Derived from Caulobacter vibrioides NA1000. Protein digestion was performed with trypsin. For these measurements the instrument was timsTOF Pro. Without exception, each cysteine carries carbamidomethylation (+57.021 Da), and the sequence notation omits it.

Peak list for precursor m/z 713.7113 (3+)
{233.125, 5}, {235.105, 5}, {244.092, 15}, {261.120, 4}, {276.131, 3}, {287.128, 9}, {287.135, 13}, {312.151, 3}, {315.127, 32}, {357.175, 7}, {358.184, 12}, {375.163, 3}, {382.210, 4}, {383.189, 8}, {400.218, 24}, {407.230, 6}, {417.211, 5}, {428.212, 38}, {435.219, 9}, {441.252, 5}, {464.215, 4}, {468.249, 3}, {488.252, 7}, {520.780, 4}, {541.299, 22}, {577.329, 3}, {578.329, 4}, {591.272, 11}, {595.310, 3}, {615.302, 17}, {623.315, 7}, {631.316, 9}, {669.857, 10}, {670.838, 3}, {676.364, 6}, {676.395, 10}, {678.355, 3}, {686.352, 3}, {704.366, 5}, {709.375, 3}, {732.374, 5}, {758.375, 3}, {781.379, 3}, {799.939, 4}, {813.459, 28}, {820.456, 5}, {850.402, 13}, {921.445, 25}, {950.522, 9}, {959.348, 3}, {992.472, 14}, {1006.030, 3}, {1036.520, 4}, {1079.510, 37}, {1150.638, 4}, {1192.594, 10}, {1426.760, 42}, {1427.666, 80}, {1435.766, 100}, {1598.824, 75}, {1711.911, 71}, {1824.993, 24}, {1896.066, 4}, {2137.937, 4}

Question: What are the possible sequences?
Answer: AGDAILYPSTSLHHVTTVTR
Certainty: very strong

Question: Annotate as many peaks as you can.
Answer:
1435.77: y13
1598.82: y14
1711.91: y15
428.21: b5
315.13: b4
813.46: y7
1824.99: y16
400.22: a5
541.30: b6
244.09: b3
287.14: a4
669.86: y12(2+)
676.40: y6
950.52: y8
357.18: internal GDAI
623.32: internal PSTSLH
676.36: a7
407.23: y7(2+)
732.37: b14(2+)
704.37: b7
1896.07: y17
1150.64: y10
577.33: y5
709.38: y13-H2O(2+)
686.35: b7-H2O
1006.03: y18(2+)

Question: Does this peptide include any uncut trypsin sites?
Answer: No missed cleavages.

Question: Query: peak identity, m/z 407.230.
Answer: m/z 407.230 is labelled y7(2+), which refers to the last 7 residues (HVTTVTR), charge 2+.

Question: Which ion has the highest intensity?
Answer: The annotation at m/z 1435.766 is y13, which stands for the last 13 residues (PSTSLHHVTTVTR), charge 1+.

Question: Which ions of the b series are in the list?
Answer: b3, b4, b5, b6, b7 and b14.